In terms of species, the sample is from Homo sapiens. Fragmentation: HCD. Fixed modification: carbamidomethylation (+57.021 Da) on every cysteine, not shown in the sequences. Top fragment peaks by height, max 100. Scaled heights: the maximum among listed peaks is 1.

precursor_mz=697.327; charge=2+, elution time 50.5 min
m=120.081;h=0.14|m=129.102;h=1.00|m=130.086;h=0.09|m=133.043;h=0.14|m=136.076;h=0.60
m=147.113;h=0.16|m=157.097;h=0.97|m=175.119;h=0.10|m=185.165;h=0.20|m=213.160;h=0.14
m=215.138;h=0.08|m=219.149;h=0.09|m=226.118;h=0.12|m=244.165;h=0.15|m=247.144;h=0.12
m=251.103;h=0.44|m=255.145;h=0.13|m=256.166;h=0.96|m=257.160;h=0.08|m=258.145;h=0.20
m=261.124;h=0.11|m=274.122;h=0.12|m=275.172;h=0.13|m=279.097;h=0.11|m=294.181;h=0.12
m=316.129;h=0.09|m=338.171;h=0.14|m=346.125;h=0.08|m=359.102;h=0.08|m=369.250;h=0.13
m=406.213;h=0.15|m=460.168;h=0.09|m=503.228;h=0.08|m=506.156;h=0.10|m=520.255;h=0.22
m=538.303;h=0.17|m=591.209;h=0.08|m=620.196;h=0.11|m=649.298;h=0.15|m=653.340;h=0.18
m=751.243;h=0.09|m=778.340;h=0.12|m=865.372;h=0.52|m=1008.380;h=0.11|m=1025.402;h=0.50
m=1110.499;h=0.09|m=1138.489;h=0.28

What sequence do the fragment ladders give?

Converting the precursor at m/z 697.327 (2+) to neutral mass gives 1392.639 Da.

y fragments, read from the C-terminus, starting with one water and one proton (19.018):
y1 147.113: +128.095 = K
y2 275.172: +128.059 = Q
y3 406.213: +131.041 = M
y4 520.255: +114.042 = N
y5 649.298: +129.043 = E
y6 778.340: +129.042 = E
y7 865.372: +87.032 = S
y8 1025.402: +160.030 = C(+57.02)
y9 1138.489: +113.087 = L/I
MH+ minus the last y ion: 255.16 = maybe R + V; order not shown

Start at 1.007 (a proton) and follow the b series from the N-terminus:
b(n) 157.097: +156.090 = maybe R, or G + V; order not shown
b(n) 256.166: +99.069 = V
b(n) 369.250: +113.084 = L/I

Combined: [gap 156.090]VLCSEENMQK. These steps give only the mass of each gap. Each L may be isoleucine.

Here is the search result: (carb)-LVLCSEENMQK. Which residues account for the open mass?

The gap of 156.090 is (carb)-L, calculated 156.090.
Calculated mass 1392.638 Da; observed 1392.639 Da.

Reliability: firm, 99%
Ion assignments:
129.102  a1
130.086  y1-NH3
133.043  imm. C(cam)
147.113  y1
157.097  b1
185.165  internal VL-CO
213.160  internal VL
256.166  b2
257.160  y2-H2O
258.145  y2-NH3
274.122  internal LC
275.172  y2
346.125  internal SEE
369.250  b3
406.213  y3
460.168  internal SEEN
503.228  y4-NH3
506.156  internal CSEE
520.255  y4
649.298  y5
778.340  y6
865.372  y7
1008.380  y8-NH3
1025.402  y8
1138.489  y9